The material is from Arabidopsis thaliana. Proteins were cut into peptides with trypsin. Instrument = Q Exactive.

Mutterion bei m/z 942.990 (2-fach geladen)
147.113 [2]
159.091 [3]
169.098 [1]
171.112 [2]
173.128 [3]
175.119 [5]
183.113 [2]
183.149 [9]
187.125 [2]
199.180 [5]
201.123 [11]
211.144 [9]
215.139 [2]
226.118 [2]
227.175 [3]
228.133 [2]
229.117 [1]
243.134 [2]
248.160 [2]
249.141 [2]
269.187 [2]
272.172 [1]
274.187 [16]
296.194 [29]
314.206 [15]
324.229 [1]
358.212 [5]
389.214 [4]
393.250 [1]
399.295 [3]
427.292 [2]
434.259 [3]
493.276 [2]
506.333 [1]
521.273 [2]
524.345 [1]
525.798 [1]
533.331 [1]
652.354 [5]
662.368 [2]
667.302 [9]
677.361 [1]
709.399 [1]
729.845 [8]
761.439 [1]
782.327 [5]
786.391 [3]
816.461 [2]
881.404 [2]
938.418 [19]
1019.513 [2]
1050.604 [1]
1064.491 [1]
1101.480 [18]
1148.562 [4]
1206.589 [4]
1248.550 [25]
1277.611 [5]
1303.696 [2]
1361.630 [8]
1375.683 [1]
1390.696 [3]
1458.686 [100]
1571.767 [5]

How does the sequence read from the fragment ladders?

The precursor at m/z 942.990, charge 2+, has a neutral mass of 1883.965 Da.

y ladder from the C-terminus, baseline water + proton = 19.018:
y1 175.119: +156.101 = R
y2 274.187: +99.068 = V
y3 389.214: +115.027 = D
y5 667.302: +278.088 = a gap that may be D + Y, or M + M(+15.99) (this step gives no order)
y6 782.327: +115.025 = D
y7 881.404: +99.077 = V
y8 938.418: +57.014 = G
y9 1101.480: +163.062 = Y
y10 1248.550: +147.070 = F
y11 1361.630: +113.080 = L/I
y12 1458.686: +97.056 = P
y13 1571.767: +113.081 = L/I
Remainder from the last y ion to MH+: 313.21 = a stretch of undetermined residues

With a proton (1.007) as the starting point, the b ladder from the N-terminus reads:
b2 201.123: +200.116 = a gap that may be L/I + S, or T + V (this step gives no order)
b3 314.206: +113.083 = L/I
b4 427.292: +113.086 = L/I
b5 524.345: +97.053 = P

What the steps support is [200.116 Da]LLPLFYGVD[278.088 Da]DVR; they leave the rest open. Any L could be I.

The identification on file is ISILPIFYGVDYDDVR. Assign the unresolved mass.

IS weighs 200.116, for the gap of 200.116.
YD weighs 278.090, for the gap of 278.088.
The whole peptide comes to 1883.967 Da, against 1883.965 measured.

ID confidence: near certain
Interpreted peaks: 1458.686 -> y12 | 296.194 -> b3-H2O | 1248.550 -> y10 | 938.418 -> y8 | 1101.480 -> y9 | 274.187 -> y2 | 314.206 -> b3 | 201.123 -> b2 | 211.144 -> internal LP | 183.149 -> internal LP-CO | 667.302 -> y5 | 729.845 -> y12++ | 1361.630 -> y11 | 1571.767 -> y13 | 175.119 -> y1 | 358.212 -> internal PIF | 782.327 -> y6 | 199.180 -> internal IL-CO | 389.214 -> y3 | 399.295 -> a4 | 786.391 -> y13++ | 173.128 -> a2 | 227.175 -> internal IL | 881.404 -> y7 | 427.292 -> b4 | 183.113 -> b2-H2O | 521.273 -> internal PIFY | 324.229 -> internal ILP | 524.345 -> b5 | 677.361 -> internal PIFYGV | 506.333 -> b5-H2O